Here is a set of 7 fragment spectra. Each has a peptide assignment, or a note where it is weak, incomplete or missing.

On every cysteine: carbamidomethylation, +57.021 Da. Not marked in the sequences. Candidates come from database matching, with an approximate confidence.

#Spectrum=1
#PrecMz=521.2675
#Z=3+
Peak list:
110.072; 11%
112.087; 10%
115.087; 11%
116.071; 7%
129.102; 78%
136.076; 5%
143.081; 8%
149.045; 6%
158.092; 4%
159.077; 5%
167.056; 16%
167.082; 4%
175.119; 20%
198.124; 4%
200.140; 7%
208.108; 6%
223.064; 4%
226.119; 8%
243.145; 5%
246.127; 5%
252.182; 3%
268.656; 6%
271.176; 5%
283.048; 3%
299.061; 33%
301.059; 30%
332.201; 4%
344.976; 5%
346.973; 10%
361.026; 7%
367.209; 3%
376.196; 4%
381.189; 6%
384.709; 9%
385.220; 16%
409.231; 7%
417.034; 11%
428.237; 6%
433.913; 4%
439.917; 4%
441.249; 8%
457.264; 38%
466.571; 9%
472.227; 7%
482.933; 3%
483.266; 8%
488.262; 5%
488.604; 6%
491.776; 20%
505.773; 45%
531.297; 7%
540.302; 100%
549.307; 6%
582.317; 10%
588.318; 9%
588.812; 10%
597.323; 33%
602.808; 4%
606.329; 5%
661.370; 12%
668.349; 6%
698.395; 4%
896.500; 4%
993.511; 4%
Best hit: no reliable match

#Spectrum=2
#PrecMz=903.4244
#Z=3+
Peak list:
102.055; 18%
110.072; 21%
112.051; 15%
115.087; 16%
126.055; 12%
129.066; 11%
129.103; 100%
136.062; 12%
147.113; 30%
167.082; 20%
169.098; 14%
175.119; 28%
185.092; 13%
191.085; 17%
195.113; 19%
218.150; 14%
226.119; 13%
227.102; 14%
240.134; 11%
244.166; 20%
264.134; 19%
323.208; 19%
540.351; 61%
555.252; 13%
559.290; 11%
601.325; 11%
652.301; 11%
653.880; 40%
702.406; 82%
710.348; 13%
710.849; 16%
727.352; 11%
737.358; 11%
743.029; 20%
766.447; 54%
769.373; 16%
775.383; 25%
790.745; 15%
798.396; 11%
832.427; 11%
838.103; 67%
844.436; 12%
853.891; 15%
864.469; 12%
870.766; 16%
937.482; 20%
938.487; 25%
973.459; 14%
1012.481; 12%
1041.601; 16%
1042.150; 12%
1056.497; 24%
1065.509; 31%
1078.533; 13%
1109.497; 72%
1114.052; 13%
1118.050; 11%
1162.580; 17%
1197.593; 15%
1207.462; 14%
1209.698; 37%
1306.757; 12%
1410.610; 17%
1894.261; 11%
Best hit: no peptide assigned

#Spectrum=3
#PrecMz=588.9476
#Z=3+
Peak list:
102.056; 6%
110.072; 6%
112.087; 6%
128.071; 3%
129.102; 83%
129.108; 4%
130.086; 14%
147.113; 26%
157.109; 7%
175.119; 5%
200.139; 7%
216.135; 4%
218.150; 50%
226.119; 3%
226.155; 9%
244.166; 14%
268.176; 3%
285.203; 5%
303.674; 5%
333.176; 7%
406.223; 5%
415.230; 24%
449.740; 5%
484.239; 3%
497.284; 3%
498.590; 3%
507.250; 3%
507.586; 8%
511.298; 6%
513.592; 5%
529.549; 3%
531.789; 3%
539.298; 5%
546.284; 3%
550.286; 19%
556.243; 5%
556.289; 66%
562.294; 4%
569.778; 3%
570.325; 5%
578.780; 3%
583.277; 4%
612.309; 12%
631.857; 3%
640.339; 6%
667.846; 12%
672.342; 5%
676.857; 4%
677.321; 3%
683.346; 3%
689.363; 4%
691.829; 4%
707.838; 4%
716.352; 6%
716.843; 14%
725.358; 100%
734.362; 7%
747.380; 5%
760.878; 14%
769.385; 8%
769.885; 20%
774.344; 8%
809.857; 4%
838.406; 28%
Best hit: no peptide assigned

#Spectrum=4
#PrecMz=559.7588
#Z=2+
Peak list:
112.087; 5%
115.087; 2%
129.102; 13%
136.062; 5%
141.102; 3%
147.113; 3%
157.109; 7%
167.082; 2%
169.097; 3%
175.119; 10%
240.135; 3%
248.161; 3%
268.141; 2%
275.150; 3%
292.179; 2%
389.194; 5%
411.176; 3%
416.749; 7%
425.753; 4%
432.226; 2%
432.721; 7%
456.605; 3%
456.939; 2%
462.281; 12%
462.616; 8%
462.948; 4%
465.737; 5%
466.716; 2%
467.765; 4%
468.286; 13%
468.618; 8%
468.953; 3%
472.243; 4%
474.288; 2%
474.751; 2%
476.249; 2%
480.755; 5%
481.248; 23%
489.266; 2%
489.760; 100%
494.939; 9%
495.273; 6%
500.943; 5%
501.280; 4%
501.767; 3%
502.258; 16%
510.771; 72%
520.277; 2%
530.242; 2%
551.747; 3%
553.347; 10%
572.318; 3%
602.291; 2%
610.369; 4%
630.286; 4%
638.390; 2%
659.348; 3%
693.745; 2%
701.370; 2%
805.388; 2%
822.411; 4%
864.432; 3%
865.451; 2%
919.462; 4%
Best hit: no peptide assigned

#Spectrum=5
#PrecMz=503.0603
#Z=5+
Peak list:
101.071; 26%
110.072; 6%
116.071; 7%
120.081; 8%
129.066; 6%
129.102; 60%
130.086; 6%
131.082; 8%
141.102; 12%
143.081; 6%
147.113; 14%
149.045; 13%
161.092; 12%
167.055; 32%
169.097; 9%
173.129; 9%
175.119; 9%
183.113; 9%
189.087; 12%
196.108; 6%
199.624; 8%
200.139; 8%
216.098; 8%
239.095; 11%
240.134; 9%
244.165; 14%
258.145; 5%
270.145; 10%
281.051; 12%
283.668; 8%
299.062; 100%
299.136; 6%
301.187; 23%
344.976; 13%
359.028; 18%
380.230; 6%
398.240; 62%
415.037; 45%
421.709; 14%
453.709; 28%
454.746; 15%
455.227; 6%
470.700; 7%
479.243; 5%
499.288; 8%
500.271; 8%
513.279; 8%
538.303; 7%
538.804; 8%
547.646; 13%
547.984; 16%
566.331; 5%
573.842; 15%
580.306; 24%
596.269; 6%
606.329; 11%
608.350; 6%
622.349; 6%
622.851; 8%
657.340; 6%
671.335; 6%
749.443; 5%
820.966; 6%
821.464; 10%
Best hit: no peptide assigned

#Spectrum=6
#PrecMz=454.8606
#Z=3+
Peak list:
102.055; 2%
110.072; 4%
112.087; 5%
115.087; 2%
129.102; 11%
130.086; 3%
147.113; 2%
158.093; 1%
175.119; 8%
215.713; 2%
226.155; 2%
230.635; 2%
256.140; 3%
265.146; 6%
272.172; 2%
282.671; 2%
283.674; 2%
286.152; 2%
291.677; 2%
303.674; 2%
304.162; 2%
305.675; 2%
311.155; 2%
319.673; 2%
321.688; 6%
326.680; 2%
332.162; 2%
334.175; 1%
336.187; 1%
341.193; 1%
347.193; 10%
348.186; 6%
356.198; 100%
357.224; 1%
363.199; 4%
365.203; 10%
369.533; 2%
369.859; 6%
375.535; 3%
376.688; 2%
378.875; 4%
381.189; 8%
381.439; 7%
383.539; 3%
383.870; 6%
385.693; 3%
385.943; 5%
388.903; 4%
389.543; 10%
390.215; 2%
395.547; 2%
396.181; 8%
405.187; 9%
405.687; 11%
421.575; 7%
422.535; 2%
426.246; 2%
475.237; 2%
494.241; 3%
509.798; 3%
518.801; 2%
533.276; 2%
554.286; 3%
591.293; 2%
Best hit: unassigned

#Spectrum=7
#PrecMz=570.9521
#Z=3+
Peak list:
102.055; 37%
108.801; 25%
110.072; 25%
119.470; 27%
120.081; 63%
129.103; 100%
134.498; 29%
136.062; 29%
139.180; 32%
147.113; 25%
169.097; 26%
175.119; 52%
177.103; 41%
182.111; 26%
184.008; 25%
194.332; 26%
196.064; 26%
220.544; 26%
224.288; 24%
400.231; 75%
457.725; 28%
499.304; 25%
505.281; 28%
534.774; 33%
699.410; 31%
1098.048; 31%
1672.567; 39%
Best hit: no confident match

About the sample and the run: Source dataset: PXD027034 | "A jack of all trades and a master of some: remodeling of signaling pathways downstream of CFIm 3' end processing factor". The biological source of the sample is Homo sapiens. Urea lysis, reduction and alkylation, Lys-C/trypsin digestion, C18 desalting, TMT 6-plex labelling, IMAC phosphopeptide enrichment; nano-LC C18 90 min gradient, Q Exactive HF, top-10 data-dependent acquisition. The measurements were made on Q Exactive HF.